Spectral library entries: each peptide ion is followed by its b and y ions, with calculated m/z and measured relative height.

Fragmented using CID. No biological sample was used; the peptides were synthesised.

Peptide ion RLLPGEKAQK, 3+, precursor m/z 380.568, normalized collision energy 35
[497.296,100] "b9^2+"
[346.208,64] "y3"
[270.192,48] "b2"
[147.113,47] "y1"
[474.303,37] "y4"
[433.266,34] "b8^2+"
[480.329,34] "b4"
[537.351,34] "b5"
[666.393,33] "b6"
[302.177,29] "y5^2+"
[383.277,26] "b3"
[660.367,24] "y6"
[492.298,22] "y9^2+"
[435.756,20] "y8^2+"
[237.655,19] "y4^2+"
[269.179,15] "b5^2+"
[603.346,15] "y5"
[330.687,14] "y6^2+"
[275.171,10] "y2"
[757.420,8] "y7"
[794.488,4] "b7"
[865.525,3] "b8"
[138.089,1] "y2^2+"
[192.142,1] "b3^2+"
[870.504,1] "y8"

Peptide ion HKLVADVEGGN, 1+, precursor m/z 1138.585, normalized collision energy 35
[1006.532,100] "b10"
[892.489,46] "b8"
[763.446,29] "b7"
[664.378,19] "b6"
[949.510,18] "b9"
[873.431,12] "y9"
[1001.526,11] "y10"
[760.347,8] "y8"
[549.351,7] "b5"
[478.314,4] "b4"
[661.279,4] "y7"
[475.215,1] "y5"
[379.245,1] "b3"
[590.242,1] "y6"

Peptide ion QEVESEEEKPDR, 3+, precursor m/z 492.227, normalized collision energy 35
[486.219,100] "b4"
[559.752,16] "y9^2+"
[609.286,9] "y10^2+"
[387.193,6] "y6^2+"
[387.199,6] "y3"
[451.714,4] "y7^2+"
[175.119,3] "y1"
[495.230,2] "y8^2+"
[322.672,2] "y5^2+"
[650.781,1] "b11^2+"
[644.336,1] "y5"
[258.108,1] "b2"
[258.150,1] "y4^2+"
[515.294,1] "y4"
[673.807,1] "y11^2+"
[773.379,1] "y6"
[357.177,1] "b3"
[702.294,1] "b6"
[290.146,1] "y2"
[831.337,1] "b7"
[573.251,1] "b5"
[194.103,1] "y3^2+"
[593.267,1] "b10^2+"
[960.379,1] "b8"
[544.741,1] "b9^2+"
[1088.474,1] "b9"
[989.453,1] "y8"

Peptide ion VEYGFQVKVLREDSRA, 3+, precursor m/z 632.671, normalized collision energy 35
[834.447,100] "y14^2+"
[752.915,35] "y13^2+"
[782.412,29] "b13^2+"
[333.188,15] "y3"
[898.968,13] "y15^2+"
[650.870,7] "y11^2+"
[724.898,6] "b12^2+"
[724.330,6] "b6"
[724.404,6] "y12^2+"
[586.841,5] "y10^2+"
[229.118,4] "b2"
[537.307,3] "y9^2+"
[825.928,3] "b14^2+"
[473.259,3] "y8^2+"
[596.271,1] "b5"
[733.359,1] "y6"
[1172.675,1] "y10"
[660.377,1] "b11^2+"
[423.725,1] "y7^2+"
[577.258,1] "y5"
[903.979,1] "b15^2+"
[392.182,1] "b3"
[448.215,1] "y4"
[449.203,1] "b4"
[823.398,1] "b7"
[582.327,1] "b10^2+"
[951.493,1] "b8"
[525.785,1] "b9^2+"
[846.443,1] "y7"
[1050.562,1] "b9"
[367.183,1] "y6^2+"
[476.250,1] "b8^2+"
[1163.646,1] "b10"
[246.156,1] "y2"
[945.511,1] "y8"
[289.132,1] "y5^2+"
[1447.802,1] "y12"
[1319.747,1] "b11"

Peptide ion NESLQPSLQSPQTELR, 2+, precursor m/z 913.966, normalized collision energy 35
[1255.664,100] "y11"
[830.437,22] "y7"
[743.405,14] "y6"
[572.267,14] "b5"
[958.495,12] "y8"
[1383.723,9] "y12"
[997.495,7] "b9"
[792.423,5] "y14^2+"
[1084.527,5] "b10"
[692.365,4] "y12^2+"
[628.336,4] "y11^2+"
[869.436,4] "b8"
[1071.579,3] "y9"
[444.209,3] "b4"
[1158.611,3] "y10"
[331.125,2] "b3"
[748.907,1] "y13^2+"
[518.293,1] "y4"
[756.352,1] "b7"
[1309.638,1] "b12"
[1652.813,1] "b15"
[1539.729,1] "b14"
[288.203,1] "y2"
[856.944,1] "y15^2+"
[1496.807,1] "y13"
[417.246,1] "y3"
[669.320,1] "b6"
[1410.686,1] "b13"
[536.293,1] "y9^2+"
[1583.839,1] "y14"
[646.352,1] "y5"
[579.809,1] "y10^2+"
[479.751,1] "y8^2+"
[1181.580,1] "b11"

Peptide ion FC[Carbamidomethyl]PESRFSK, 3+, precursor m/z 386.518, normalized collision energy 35
[425.725,100] "y7^2+"
[308.106,18] "b2"
[312.677,13] "y5^2+"
[505.740,8] "y8^2+"
[506.221,8] "b8^2+"
[534.202,3] "b4"
[381.213,1] "y3"
[624.346,1] "y5"
[191.110,1] "y3^2+"
[753.389,1] "y6"
[147.113,1] "y1"
[269.161,1] "y4^2+"
[462.705,1] "b7^2+"
[405.159,1] "b3"
[234.145,1] "y2"
[537.314,1] "y4"
[777.335,1] "b6"
[621.234,1] "b5"

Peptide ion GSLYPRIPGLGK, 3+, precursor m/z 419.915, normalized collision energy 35
[557.343,100] "y10^2+"
[500.801,69] "y9^2+"
[145.061,11] "b2"
[394.227,10] "b7^2+"
[258.145,9] "b3"
[471.264,8] "b9^2+"
[471.293,8] "y5"
[204.134,5] "y2"
[236.150,3] "y5^2+"
[370.742,3] "y7^2+"
[147.113,2] "y1"
[584.377,2] "y6"
[374.240,2] "y4"
[317.218,2] "y3"
[419.269,2] "y8^2+"
[787.446,1] "b7"
[159.113,1] "y3^2+"
[556.317,1] "b11^2+"
[442.753,1] "b8^2+"
[527.806,1] "b10^2+"
[337.685,1] "b6^2+"
[674.362,1] "b6"
[518.261,1] "b5"
[600.859,1] "y11^2+"
[292.692,1] "y6^2+"
[740.478,1] "y7"
[421.208,1] "b4"
[837.531,1] "y8"

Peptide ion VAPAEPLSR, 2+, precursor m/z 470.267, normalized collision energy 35
[385.214,100] "y7^2+"
[769.420,6] "y7"
[420.732,2] "y8^2+"
[171.113,1] "b2"
[601.330,1] "y5"
[672.367,1] "y6"
[339.203,1] "b4"
[268.166,1] "b3"
[175.119,1] "y1"
[678.382,1] "b7"
[765.414,1] "b8"
[840.457,1] "y8"
[262.151,1] "y2"
[375.235,1] "y3"
[565.298,1] "b6"
[336.687,1] "y6^2+"
[472.288,1] "y4"

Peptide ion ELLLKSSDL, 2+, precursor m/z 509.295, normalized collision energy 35
[549.288,100] "y5"
[662.372,45] "y6"
[775.456,25] "y7"
[443.748,25] "b8^2+"
[421.193,23] "y4"
[388.232,22] "y7^2+"
[247.129,15] "y2"
[243.134,12] "b2"
[356.218,9] "b3"
[886.488,8] "b8"
[469.302,4] "b4"
[334.161,4] "y3"
[771.461,3] "b7"
[597.397,3] "b5"
[386.234,1] "b7^2+"
[888.540,1] "y8"
[299.202,1] "b5^2+"
[342.718,1] "b6^2+"
[684.429,1] "b6"
[331.690,1] "y6^2+"

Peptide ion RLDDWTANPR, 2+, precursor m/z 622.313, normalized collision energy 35
[744.379,100] "y6"
[500.246,78] "b4"
[859.406,31] "y7"
[385.219,24] "b3"
[972.453,17] "b8"
[1087.517,7] "y9"
[974.433,6] "y8"
[858.410,6] "b7"
[386.215,5] "y3"
[272.172,5] "y2"
[558.299,3] "y5"
[270.192,3] "b2"
[457.252,3] "y4"
[787.373,2] "b6"
[1069.506,2] "b9"
[686.326,2] "b5"
[535.257,1] "b9^2+"
[175.119,1] "y1"
[394.190,1] "b6^2+"
[544.262,1] "y9^2+"
[372.693,1] "y6^2+"
[430.206,1] "y7^2+"